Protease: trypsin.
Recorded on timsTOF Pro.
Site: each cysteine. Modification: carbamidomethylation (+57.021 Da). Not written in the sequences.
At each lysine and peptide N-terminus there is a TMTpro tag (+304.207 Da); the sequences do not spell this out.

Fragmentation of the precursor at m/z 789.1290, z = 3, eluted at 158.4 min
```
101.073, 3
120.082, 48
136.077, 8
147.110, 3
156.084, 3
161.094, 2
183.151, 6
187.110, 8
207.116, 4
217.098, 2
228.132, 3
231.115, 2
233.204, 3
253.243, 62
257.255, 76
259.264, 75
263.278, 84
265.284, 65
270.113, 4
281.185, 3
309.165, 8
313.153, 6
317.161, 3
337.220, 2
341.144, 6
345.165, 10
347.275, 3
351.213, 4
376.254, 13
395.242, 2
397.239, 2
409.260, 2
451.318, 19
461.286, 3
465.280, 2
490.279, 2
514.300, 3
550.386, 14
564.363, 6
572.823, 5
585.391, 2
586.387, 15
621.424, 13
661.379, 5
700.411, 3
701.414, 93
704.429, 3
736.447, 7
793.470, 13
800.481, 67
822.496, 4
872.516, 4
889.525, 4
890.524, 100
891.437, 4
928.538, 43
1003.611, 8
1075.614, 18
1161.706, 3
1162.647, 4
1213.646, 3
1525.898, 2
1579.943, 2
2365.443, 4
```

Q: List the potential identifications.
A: APLDVQFSSLLPGDAVK
Estimated confidence: secure

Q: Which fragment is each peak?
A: 120.082 is immonium F | 228.132 is VQ internal | 341.144 is PGDA internal | 376.254 is b1 | 397.239 is y5++ | 451.318 is y1 | 550.386 is y2 | 586.387 is b3 | 621.424 is y3 | 701.414 is b4 | 736.447 is y4 | 793.470 is y5 | 800.481 is b5 | 872.516 is y6-H2O | 890.524 is y6 | 928.538 is b6 | 1003.611 is y7 | 1075.614 is b7 | 1162.647 is b8

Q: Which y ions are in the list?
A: y1, y2, y3, y4, y5, y6 and y7.